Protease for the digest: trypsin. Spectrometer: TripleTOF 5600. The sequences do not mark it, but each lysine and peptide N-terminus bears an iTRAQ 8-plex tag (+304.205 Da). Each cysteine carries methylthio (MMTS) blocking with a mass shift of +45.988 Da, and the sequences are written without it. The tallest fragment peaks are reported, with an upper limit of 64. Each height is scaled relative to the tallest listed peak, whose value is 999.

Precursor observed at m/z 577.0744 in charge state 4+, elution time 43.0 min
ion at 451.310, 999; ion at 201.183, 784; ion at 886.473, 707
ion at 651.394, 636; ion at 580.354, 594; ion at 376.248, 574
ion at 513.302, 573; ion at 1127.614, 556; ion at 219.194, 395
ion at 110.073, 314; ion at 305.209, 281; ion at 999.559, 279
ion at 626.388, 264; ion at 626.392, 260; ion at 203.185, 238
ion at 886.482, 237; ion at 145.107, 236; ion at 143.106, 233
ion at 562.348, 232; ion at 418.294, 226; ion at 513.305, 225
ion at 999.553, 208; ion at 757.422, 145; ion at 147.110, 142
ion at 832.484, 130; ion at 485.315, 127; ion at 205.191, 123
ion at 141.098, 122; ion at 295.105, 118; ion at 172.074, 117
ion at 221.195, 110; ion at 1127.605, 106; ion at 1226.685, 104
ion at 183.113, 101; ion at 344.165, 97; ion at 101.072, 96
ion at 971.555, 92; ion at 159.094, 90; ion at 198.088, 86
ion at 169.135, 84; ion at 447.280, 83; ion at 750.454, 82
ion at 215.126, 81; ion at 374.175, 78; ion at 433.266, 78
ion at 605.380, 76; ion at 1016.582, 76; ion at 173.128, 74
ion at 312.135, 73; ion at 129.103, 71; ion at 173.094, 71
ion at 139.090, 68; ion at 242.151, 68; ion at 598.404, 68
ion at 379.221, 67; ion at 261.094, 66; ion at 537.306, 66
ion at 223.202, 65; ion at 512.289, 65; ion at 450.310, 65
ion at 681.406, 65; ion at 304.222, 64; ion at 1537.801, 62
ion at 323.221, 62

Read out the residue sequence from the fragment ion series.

Neutral precursor mass: 2304.268 Da, from m/z 577.0744 at charge 4+.

y series | from C-terminus | start H2O + H+ (19.018):
y1 451.310: +432.292 = K(+304.21)
y2 580.354: +129.044 = E
y3 651.394: +71.040 = A
y4 750.454: +99.060 = V
Last y -> MH+ (whole peptide): 1554.82 = an unresolved gap

b series from the N-terminal end, starting value H+ (1.007):
b1 376.248: +375.241 = A with the terminal +304.21
b2 513.305: +137.057 = H
b3 626.392: +113.087 = L/I
b4 757.422: +131.030 = M
b5 886.473: +129.051 = E
b6 999.559: +113.086 = L/I
b7 1127.614: +128.055 = Q
b8 1226.685: +99.071 = V

Joining the ladders at b 1226.685 and y 750.454: 329.14 = an unresolved gap

Reading, N- to C-terminus: AHLMELQV<gap 329.14>VAEK (unresolved stretches are given as masses). I and L are not distinguished.

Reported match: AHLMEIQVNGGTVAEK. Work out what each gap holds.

The gap of 329.14 is NGGT, calculated 329.134.
Calculated mass 2304.272 Da; observed 2304.268 Da.

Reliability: 0.99
Annotation:
imm Q	101.072
imm H	110.073
cleaved tag	305.209
int LME	374.175
b1	376.248
b4^2	379.221
y1	451.310
a2	485.315
b2	513.305
y2-18	562.348
y2	580.354
a3	598.404
b3	626.392
y3	651.394
y4	750.454
b4	757.422
b5	886.473
a6	971.555
b6	999.559
b7	1127.614
b8	1226.685
b12-18	1537.801